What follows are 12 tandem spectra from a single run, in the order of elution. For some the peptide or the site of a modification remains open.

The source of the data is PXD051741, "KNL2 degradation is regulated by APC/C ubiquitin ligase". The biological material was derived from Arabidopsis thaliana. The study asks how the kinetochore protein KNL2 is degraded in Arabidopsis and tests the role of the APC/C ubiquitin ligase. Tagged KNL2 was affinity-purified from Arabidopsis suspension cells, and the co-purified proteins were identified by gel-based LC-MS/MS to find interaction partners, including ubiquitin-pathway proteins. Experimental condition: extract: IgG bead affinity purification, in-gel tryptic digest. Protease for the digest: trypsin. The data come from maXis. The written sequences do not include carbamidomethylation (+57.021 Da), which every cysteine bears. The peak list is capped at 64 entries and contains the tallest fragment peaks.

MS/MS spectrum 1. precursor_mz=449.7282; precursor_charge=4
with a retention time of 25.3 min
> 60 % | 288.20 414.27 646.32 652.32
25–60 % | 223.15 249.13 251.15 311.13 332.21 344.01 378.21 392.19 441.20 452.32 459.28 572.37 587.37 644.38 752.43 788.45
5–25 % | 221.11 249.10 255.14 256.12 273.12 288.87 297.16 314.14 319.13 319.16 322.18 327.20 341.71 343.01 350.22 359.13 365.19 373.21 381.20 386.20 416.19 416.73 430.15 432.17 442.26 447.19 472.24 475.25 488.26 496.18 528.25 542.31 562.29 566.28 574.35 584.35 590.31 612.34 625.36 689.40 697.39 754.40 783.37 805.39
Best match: HIVHIYSYHGGEDLR (45%)
Precursor neutral mass: 1794.884 Da
Marked peaks:
y6: 646.32
y2: 288.20
b3-H2O: 332.21
b2: 251.15
y7++: 392.19
a2: 223.15
b7-H2O++: 416.73
b3: 350.22
y7: 783.37
b6+++: 255.14
b6-H2O++: 373.21

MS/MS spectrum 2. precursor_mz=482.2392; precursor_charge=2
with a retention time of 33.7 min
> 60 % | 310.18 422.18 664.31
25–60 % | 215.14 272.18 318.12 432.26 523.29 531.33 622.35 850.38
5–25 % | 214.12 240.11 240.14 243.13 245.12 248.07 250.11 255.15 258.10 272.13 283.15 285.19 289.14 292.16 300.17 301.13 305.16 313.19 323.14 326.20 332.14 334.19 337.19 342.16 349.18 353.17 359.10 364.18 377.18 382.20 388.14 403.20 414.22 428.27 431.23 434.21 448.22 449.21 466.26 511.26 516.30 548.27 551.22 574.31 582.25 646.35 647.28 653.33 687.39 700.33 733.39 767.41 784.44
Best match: IWLESCR (75%)
Precursor neutral mass: 962.464 Da
Marked peaks:
y5: 664.31
y3: 422.18
y2-NH3: 318.12
y6: 850.38
a2: 272.18
y4: 551.22
y5-NH3: 647.28
b2: 300.17

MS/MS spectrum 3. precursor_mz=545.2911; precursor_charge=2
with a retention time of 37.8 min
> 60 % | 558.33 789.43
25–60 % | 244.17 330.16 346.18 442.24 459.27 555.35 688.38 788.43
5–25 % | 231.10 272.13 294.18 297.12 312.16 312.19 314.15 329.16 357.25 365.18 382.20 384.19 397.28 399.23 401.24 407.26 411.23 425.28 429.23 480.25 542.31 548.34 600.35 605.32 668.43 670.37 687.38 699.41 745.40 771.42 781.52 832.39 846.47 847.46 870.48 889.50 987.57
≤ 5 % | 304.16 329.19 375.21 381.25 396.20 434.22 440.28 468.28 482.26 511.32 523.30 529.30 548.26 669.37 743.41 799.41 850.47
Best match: unassigned
Precursor neutral mass: 1088.568 Da

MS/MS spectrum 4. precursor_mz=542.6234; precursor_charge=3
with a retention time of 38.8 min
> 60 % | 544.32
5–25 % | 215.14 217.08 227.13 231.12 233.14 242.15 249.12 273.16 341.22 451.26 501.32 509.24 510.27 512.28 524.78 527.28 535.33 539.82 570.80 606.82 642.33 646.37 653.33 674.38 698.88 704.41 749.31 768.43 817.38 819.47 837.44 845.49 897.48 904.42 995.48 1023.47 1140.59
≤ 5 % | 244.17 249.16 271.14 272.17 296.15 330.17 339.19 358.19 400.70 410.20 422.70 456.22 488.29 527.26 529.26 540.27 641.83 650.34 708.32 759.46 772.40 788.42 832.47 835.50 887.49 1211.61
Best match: MVLAASGVEHEELLK (85%)
Precursor neutral mass: 1624.848 Da
Marked peaks:
y10++: 570.80
b2: 231.12
y10: 1140.59
y7: 897.48
y6: 768.43
y12++ iso1: 642.33
y9++: 527.28
b10: 995.48
y11: 1211.61
y12++: 641.83

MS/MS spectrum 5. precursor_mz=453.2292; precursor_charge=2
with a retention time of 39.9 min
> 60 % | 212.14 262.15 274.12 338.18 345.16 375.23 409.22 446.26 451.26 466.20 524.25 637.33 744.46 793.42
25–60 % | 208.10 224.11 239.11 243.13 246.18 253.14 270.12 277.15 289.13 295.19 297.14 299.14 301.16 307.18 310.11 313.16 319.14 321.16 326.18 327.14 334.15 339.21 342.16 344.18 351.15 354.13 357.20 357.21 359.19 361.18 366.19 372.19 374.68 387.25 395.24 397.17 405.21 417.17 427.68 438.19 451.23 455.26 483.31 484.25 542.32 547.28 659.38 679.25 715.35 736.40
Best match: WSWAEVK (50%)
Precursor neutral mass: 904.444 Da
Marked peaks:
y3: 375.23
b2: 274.12
y4: 446.26
y3-H2O: 357.21
y2: 246.18

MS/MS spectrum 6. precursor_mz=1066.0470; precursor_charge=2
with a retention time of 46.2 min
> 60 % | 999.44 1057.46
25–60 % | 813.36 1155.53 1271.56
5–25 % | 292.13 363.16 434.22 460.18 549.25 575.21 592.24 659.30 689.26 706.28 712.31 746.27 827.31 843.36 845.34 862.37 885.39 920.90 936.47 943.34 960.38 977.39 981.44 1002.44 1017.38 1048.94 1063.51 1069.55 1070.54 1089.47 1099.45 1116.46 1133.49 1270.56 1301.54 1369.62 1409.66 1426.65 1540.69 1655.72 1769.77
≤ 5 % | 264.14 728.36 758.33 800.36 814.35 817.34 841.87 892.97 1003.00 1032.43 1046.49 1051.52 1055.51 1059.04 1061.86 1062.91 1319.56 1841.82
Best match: no confident match
Precursor neutral mass: 2130.079 Da
Seems to contain ions of: QYANDNGVDGVWTYDDATK [z=2] - b2 292.13, b3 363.16, y4 434.22, y5 549.25, b5 592.24, b6 706.28, y6 712.31, y7 813.36, b8 862.37, b9 977.39, y8 999.44, b11 1133.49, y10 1155.53, y11 1270.56, y12 1369.62, y13 1426.65, y14 1540.69, y15 1655.72, y16 1769.77

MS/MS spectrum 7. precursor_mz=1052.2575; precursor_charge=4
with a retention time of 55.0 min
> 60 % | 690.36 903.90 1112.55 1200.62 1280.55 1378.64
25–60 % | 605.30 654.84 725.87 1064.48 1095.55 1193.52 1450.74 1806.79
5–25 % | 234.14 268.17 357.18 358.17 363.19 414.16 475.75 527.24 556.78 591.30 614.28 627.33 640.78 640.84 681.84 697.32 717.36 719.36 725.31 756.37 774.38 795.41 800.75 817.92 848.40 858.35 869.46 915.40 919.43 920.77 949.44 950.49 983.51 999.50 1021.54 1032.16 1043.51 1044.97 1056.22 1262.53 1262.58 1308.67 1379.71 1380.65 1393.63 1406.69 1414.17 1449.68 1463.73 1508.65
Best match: unassigned
Precursor neutral mass: 4205.001 Da

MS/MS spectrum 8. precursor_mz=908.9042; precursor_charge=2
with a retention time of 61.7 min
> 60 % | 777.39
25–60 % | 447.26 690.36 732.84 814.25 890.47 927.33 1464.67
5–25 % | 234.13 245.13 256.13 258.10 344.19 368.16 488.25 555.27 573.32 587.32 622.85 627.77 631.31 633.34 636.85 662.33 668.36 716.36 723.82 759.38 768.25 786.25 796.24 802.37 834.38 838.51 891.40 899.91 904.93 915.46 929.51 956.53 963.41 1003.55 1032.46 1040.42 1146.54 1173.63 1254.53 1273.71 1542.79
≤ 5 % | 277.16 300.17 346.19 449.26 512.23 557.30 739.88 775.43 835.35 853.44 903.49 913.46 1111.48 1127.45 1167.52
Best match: unassigned
Precursor neutral mass: 1815.794 Da

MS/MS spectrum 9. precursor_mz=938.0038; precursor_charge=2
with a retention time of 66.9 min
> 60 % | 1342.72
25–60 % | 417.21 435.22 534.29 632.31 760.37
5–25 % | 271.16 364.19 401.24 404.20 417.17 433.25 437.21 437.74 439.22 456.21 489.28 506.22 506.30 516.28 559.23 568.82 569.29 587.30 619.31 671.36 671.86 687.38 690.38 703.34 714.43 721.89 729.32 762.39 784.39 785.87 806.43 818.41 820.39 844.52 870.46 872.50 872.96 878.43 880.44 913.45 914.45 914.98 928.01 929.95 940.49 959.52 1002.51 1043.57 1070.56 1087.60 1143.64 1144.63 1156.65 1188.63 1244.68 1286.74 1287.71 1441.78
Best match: DTVSAIVTQSPGIMDLVK selected as M+1 (85%)
Precursor neutral mass: 1873.993 Da (M+1 peak)
Marked peaks:
y11: 1188.63
y9: 959.52
b6: 587.30
b6-H2O: 569.29
y8: 872.50
y12: 1287.71
b5-H2O: 456.21
b10: 1002.51
y10: 1087.60
y10-NH3: 1070.56

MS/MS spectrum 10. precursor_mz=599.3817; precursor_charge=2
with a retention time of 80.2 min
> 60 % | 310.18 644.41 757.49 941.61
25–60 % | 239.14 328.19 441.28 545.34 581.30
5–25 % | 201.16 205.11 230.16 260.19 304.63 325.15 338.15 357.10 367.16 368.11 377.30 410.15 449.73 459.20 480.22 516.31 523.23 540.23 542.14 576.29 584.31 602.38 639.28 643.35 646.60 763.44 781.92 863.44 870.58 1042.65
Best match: VIDIIDIRIK (40%)
Precursor neutral mass: 1196.749 Da
Marked peaks:
y5: 644.41
y6: 757.49
b3-H2O: 310.18
b3: 328.19
b4: 441.28
y7: 870.58

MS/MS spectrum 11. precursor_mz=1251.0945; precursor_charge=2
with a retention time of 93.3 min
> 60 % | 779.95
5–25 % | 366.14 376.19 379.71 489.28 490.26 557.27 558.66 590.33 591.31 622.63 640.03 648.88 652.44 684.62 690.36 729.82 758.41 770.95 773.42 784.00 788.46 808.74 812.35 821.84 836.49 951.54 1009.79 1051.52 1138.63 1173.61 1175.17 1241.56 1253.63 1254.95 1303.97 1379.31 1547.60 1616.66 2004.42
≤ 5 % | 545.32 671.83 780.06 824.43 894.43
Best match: unassigned
Precursor neutral mass: 2500.174 Da

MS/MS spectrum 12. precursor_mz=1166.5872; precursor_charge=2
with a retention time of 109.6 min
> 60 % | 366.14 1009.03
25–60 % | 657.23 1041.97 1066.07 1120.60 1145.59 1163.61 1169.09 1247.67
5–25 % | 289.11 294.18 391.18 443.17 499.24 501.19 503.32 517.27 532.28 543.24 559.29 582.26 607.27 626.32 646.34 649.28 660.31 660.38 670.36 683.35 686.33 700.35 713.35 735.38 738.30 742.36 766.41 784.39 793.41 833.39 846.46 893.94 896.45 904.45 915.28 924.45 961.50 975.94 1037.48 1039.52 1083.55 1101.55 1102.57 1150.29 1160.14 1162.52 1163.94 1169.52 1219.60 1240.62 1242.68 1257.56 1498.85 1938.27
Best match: none found
Precursor neutral mass: 2331.160 Da